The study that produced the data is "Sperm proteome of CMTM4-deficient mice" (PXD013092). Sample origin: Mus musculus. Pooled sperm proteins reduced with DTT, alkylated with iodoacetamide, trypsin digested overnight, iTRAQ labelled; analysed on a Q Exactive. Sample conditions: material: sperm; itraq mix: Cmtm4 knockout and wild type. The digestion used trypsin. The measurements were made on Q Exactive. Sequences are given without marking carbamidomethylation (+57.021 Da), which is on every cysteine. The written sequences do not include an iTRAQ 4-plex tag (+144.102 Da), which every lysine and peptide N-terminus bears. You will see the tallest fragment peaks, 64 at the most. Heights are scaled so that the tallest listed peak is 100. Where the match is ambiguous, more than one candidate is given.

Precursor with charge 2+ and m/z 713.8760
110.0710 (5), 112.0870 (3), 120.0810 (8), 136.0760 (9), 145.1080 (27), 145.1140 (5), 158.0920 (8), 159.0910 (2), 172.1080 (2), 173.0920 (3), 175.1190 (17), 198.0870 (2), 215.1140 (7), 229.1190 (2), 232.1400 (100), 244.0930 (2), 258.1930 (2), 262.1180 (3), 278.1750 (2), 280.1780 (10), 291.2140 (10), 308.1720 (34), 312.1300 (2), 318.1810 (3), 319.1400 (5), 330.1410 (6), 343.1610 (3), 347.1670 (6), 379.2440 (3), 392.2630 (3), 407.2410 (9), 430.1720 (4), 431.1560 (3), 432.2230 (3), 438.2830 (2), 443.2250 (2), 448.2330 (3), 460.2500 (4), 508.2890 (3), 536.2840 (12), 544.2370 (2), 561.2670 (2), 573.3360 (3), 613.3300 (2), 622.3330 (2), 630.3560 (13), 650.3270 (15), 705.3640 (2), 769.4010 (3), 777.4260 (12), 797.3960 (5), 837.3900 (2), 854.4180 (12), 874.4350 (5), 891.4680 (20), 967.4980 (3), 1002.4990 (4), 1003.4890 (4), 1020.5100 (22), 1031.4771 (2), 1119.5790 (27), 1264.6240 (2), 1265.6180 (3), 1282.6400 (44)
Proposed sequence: YVENFGLIDGR
How sure: firm
PTMs: only the fixed ones | Theoretical neutral mass: 1425.7374 Da | Precursor mass error: +0.0 ppm | Share of listed intensity explained: 81% | Backbone bonds with an ion: 10 of 10 | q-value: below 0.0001 | From protein: Signal peptidase complex subunit 2 (Spcs2, Q9CYN2) | Order taken from the database: none
Fragment matches: 112.09 (imm R-NH3), 120.08 (imm F), 136.08 (imm Y), 145.11 (cleaved tag), 158.09 (y1-NH3), 175.12 (y1), 215.11 (y2-NH3), 229.12 (int(VE)), 232.14 (y2), 244.09 (int(EN)), 262.12 (int(NF)), 280.18 (a1), 308.17 (b1), 318.18 (int(FGL)), 319.14 (int(NFG)), 330.14 (y3-NH3), 343.16 (int(VEN)), 347.17 (y3), 379.24 (a2), 407.24 (b2), 432.22 (int(NFGL)), 443.23 (y4-NH3), 460.25 (y4), 508.29 (a3), 536.28 (b3), 573.34 (y5), 613.33 (y6-NH3), 622.33 (a4), 630.36 (y6), 650.33 (b4), 705.36 (precursor-NH3++), 769.40 (a5), 777.43 (y7), 797.40 (b5), 837.39 (b6-NH3), 854.42 (b6), 874.44 (y8-NH3), 891.47 (y8), 967.50 (b7), 1002.50 (y9-H2O), 1003.49 (y9-NH3), 1020.51 (y9), 1119.58 (y10)